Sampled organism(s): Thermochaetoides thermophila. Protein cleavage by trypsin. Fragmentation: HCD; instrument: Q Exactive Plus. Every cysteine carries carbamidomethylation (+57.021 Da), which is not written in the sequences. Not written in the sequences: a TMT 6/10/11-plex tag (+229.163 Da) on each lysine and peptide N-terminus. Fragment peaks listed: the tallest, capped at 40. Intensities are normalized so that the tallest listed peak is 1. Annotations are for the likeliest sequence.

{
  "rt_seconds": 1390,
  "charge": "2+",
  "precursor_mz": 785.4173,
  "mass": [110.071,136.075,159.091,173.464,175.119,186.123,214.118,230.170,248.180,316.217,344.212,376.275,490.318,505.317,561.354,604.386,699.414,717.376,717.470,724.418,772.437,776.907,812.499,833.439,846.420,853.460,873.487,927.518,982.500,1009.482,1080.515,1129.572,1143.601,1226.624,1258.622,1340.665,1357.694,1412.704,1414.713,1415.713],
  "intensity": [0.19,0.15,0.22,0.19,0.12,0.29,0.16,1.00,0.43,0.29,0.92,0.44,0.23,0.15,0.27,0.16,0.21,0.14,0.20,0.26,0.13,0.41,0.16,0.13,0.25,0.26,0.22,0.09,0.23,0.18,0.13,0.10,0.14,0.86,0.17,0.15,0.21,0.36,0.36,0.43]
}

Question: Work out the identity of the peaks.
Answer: 376.275 (y1), 490.318 (y2), 561.354 (y3), 724.418 (y4), 853.460 (y5), 982.500 (y6), 1129.572 (y7), 1226.624 (y8), 344.212 (b1), 717.376 (b4), 846.420 (b5), 1009.482 (b6), 1080.515 (b7), 316.217 (a1), 776.907 (prec-NH3++), 136.075 (imm Y), 230.170 (cleaved tag)

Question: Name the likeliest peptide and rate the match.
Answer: NPFEEYANK
Estimated probability: 99%

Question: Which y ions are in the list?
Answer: y1, y2, y3, y4, y5, y6, y7 and y8.

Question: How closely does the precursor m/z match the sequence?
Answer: The expected m/z is 785.4193, making the error -2.6 ppm.